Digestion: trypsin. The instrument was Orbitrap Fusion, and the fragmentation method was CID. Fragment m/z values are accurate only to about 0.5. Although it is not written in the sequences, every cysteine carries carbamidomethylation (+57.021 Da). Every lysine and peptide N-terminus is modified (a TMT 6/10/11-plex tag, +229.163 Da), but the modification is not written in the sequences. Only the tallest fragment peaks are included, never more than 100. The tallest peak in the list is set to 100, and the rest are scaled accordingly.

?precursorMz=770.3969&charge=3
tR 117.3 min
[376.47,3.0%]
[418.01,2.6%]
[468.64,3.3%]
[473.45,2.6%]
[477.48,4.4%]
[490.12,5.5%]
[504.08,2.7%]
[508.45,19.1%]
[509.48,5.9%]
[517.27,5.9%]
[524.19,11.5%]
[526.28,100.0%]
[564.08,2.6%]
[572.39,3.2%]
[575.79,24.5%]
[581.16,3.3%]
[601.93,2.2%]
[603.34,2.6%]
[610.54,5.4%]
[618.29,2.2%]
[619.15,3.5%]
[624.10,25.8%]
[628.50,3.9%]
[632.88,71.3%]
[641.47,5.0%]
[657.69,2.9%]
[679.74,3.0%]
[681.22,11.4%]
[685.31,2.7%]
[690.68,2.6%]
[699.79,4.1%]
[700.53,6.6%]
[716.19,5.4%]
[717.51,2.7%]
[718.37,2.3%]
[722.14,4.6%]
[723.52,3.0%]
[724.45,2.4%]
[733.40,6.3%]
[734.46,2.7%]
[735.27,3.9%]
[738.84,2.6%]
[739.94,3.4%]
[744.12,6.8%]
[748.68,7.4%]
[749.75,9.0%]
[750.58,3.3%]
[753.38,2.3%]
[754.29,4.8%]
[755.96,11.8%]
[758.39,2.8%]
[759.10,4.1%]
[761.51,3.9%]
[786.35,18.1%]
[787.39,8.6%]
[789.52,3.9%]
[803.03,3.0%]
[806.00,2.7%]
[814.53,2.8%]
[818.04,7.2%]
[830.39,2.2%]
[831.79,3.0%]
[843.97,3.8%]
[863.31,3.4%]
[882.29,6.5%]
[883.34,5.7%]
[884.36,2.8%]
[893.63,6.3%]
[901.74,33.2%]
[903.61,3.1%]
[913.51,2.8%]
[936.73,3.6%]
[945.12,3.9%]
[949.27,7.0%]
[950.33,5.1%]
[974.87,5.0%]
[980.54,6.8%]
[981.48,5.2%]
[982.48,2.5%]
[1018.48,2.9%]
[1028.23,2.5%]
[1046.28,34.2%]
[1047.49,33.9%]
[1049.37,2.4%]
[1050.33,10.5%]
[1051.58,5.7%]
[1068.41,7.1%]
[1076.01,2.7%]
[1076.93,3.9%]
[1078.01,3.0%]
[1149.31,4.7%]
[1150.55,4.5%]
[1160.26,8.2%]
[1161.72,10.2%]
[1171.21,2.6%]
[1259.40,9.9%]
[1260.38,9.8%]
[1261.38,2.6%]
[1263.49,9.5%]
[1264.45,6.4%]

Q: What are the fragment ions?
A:
  524.19 y(8)^2
  526.28 b(7)^2
  575.79 b(8)^2
  681.22 b(10)^2
  733.40 b(4)
  734.46 b(4) M+1
  786.35 y(6)
  787.39 y(6) M+1
  901.74 b(13)^2
  949.27 y(7)
  950.33 y(7) M+1
  1046.28 y(8)
  1050.33 b(7)
  1160.26 y(9)
  1259.40 y(10)
  1260.38 y(10) M+1
  1263.49 b(9)
  1264.45 b(9) M+1

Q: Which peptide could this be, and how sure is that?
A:
  RSFITTDVNPYYDSFVR 0.99

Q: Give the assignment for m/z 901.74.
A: For m/z 901.74, the assignment is b(13)^2: the first 13 residues (RSFITTDVNPYYD), charge 2+.

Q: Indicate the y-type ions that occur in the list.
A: y6, y7, y8, y9 and y10.

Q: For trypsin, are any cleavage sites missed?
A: 1, namely after R1.